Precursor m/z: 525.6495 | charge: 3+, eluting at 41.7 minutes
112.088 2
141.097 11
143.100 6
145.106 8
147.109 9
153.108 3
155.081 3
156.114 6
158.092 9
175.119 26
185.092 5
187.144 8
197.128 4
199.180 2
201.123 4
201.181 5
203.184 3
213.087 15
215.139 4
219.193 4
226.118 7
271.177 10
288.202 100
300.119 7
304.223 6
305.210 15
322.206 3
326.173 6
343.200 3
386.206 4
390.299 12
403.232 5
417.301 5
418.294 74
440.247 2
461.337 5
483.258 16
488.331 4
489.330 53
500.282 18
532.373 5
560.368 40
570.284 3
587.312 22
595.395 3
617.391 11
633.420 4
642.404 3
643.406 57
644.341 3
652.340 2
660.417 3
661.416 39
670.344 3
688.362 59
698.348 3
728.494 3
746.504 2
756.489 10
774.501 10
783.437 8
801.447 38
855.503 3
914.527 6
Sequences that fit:
1) (itraq8)-IAATILTSPDLR, probability 0.99
PTMs: an iTRAQ 8-plex tag on the N-terminus
Calculated monoisotopic mass: 1573.9346 Da
Mass error: -5.0 ppm
Taxon: Mus musculus
Precursor neutral mass: 1573.927 Da
Stretches of unproven order: none
Ions assigned:
m/z 175.12: y1 +R
m/z 288.20: y2 +L
m/z 403.23: y3 +D
m/z 500.28: y4 +P
m/z 587.31: y5 +S
m/z 688.36: y6 +T
m/z 801.45: y7 +L
m/z 914.53: y8 +I
m/z 418.29: b1 +(itraq8)-I
m/z 489.33: b2 +A
m/z 560.37: b3 +A
m/z 661.42: b4 +T
m/z 774.50: b5 +I
m/z 158.09: y1-NH3
m/z 271.18: y2-NH3
m/z 386.21: y3-NH3
m/z 483.26: y4-NH3
m/z 570.28: y5-NH3
m/z 670.34: y6-H2O
m/z 783.44: y7-H2O
m/z 643.41: b4-H2O
m/z 756.49: b5-H2O
m/z 390.30: a1
m/z 461.34: a2
m/z 532.37: a3
m/z 633.42: a4
m/z 746.50: a5
m/z 185.09: internal SP
m/z 187.14: internal TI-CO
m/z 197.13: internal TI-H2O
m/z 213.09: internal PD
m/z 215.14: internal TI
m/z 300.12: internal SPD
m/z 326.17: internal PDL
m/z 112.09: immonium R-NH3
m/z 305.21: intact tag

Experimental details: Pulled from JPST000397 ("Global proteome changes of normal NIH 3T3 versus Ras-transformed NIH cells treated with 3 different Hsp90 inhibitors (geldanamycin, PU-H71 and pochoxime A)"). Taxon: Mus musculus. Proteolytic enzyme: trypsin. Instrument for these spectra: TripleTOF 5600.